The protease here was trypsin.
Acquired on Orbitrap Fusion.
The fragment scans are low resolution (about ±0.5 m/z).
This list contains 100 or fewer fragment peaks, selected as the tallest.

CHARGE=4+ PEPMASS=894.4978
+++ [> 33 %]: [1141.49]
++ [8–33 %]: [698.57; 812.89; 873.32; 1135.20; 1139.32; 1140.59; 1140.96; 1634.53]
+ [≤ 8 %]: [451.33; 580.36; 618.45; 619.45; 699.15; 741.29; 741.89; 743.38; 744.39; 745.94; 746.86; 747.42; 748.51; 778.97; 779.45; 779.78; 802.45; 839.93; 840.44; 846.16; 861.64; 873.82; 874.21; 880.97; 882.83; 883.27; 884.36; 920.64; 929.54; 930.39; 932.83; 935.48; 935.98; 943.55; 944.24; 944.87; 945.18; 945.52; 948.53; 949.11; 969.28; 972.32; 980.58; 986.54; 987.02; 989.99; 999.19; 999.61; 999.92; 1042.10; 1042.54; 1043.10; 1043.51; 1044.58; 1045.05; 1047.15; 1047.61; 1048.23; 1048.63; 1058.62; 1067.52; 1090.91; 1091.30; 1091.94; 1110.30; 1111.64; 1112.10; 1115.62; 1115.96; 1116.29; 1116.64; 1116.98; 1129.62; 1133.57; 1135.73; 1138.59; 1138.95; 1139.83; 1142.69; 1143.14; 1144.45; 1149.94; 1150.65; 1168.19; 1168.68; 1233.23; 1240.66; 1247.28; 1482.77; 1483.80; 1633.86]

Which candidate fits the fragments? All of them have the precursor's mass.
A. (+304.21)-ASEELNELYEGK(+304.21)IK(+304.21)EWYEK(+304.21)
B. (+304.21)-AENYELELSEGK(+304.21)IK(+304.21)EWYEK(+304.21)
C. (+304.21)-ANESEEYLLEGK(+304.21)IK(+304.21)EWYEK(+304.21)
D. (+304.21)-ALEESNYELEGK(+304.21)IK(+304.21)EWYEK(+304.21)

Candidate D: (+304.21)-ALEESNYELEGK(+304.21)IK(+304.21)EWYEK(+304.21).

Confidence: 0.99
Fragment annotation: y1 at 451.33; y2 at 580.36; y3 at 743.38; y4 at 929.54; y5 at 1058.62; y9^2 at 1047.15; y9^3 at 698.57; b3 at 618.45; b4 at 747.42; b6 at 948.53; b8 at 1240.66; b10 at 1482.77; b13^2 at 1043.10; y3 13C at 744.39; y4 13C at 930.39; b10 13C at 1483.80